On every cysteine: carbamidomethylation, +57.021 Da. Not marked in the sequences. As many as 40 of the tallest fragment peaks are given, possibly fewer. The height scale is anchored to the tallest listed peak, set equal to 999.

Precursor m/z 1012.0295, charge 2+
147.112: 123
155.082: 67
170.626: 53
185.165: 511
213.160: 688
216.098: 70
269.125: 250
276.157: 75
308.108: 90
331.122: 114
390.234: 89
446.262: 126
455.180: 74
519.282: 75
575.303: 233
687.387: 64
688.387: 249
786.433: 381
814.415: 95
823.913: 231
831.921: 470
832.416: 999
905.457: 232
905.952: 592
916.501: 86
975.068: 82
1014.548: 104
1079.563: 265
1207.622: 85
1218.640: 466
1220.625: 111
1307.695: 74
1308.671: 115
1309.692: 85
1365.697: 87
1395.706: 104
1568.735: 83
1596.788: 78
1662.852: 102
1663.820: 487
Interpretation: VLFPGNSTQYN[Deamidated]ILEGLEK (very likely, 95%)
Molecular formula: C92H143N21O30; Calculated mass: 2022.0310 Da; Error: +6.7 ppm; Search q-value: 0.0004; Residues whose order the peaks leave open: V1-L2, P4-N6, N11-I12, G15-L16
Fragment annotation: 147.112 = y1; 155.082 = int(PG); 185.165 = a2; 213.160 = b2; 269.125 = int(PGN); 276.157 = y2; 446.262 = y4; 575.303 = y5; 688.387 = y6; 832.416 = y15^2+; 905.952 = y16^2+; 916.501 = y8; 1079.563 = y9; 1207.622 = y10; 1308.671 = y11; 1395.706 = y12; 1663.820 = y15

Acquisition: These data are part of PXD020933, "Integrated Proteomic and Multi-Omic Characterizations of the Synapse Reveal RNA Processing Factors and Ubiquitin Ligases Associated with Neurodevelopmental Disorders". The study covers Homo sapiens and Mus musculus. Conditions of this sample: strain: hiPSC-derived induced neurons; material: induced neurons; time: 3 weeks; extract: postsynaptic density fraction. Proteins were cut into peptides with trypsin. The instrument was Q Exactive, and the fragmentation method was HCD.